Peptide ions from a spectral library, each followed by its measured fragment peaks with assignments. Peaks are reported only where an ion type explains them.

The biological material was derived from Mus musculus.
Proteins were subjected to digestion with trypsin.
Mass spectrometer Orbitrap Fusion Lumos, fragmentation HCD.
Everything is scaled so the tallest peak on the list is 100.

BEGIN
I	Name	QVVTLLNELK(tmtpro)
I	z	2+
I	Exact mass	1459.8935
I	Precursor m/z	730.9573
451.32|100.00 [y1];807.49|67.41 [y4]
564.41|59.60 [y2];920.57|47.77 [y5]
200.14|47.00 [a2];228.13|40.15 [b2]
693.45|26.71 [y3];411.22|24.41 [b4-NH3]
1134.71|20.95 [y7];410.24|16.76 [b4-H2O]
210.12|16.63 [b2-H2O];102.05|14.37 [imm(E)]
1033.66|14.21 [y6];309.19|13.94 [b3-H2O]
523.32|13.38 [b5-H2O];305.21|13.09 [cleaved tag]
215.14|10.71 [internal TL];327.20|9.77 [b3]
442.27|9.38 [internal TLLN];243.13|8.98 [internal EL]
END
Estimated confidence: secure, 99%

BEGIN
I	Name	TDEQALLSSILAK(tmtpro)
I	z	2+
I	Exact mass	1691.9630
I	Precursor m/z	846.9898
635.44|100.00 [y3];522.36|99.66 [y2]
451.32|90.14 [y1];922.59|86.04 [y6]
1035.67|47.12 [y7];835.56|45.92 [y5]
545.22|37.72 [b5];748.53|32.84 [y4]
658.30|30.79 [b6];217.08|17.86 [b2]
1148.76|16.38 [y8];527.21|15.53 [b5-H2O]
346.12|15.17 [b3];240.10|14.60 [internal EQ-H2O]
311.13|14.48 [internal EQA-H2O];640.29|14.43 [b6-H2O]
444.17|14.05 [internal DEQA];373.14|13.61 [internal DEQ]
258.11|13.48 [internal EQ];474.18|13.20 [b4]
329.15|11.88 [internal EQA];313.19|11.19 [internal QAL]
245.08|11.08 [internal DE];305.21|11.05 [cleaved tag]
771.39|9.51 [b7];753.38|7.76 [b7-H2O]
456.17|6.57 [b4-H2O];200.10|6.56 [internal QA]
904.58|6.14 [y6-H2O];630.31|6.05 [a6]
528.19|5.99 [b5-NH3];641.28|5.98 [b6-NH3]
END
Estimated confidence: secure, 99%

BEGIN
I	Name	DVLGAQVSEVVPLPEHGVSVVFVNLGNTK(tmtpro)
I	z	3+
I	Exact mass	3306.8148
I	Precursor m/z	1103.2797
723.43|100.00 [y4];950.56|61.96 [y6]
187.11|59.38 [a2];451.32|52.73 [y1]
215.10|44.34 [b2];666.41|42.58 [y3]
257.12|36.43 [internal GAQ];552.37|32.86 [y2]
456.24|32.84 [b5];1001.56|28.56 [y16++ M+1]
385.21|27.29 [b4];370.21|25.81 [internal LGAQ]
1049.63|23.24 [y7];1196.69|23.18 [y8]
520.25|22.68 [internal PEHGV];316.15|22.56 [internal VSE]
584.30|22.50 [b6];1295.77|21.02 [y9]
328.18|20.12 [b3];242.15|19.71 [internal LGA]
1001.05|19.52 [y16++];1106.13|19.40 [y18++]
305.21|19.12 [cleaved tag];683.37|18.05 [b7]
631.32|17.88 [internal PLPEHG];356.19|17.60 [internal GAQV]
364.16|17.15 [internal PEH];428.25|16.93 [a5]
836.51|16.58 [y5];171.11|15.31 [internal LG]
END
Estimated confidence: secure, 99%

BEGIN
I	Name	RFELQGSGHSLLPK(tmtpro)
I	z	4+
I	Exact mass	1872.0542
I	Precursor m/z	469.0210
451.32|100.00 [y1];548.37|85.50 [y2]
274.69|72.17 [y2++];541.26|70.80 [b10-H2O++]
550.27|43.55 [b10++];433.22|38.23 [b3]
305.21|37.30 [cleaved tag];875.44|30.35 [b8]
110.07|28.25 [imm(H)];506.75|28.22 [b9++]
546.30|20.17 [b4];563.33|13.95 [y8-NH3++]
597.80|11.09 [b11-H2O++];518.31|8.03 [a4]
674.36|7.82 [b5];101.07|7.21 [imm(Q)]
858.41|6.39 [b8-NH3]
END
Estimated confidence: secure, 99%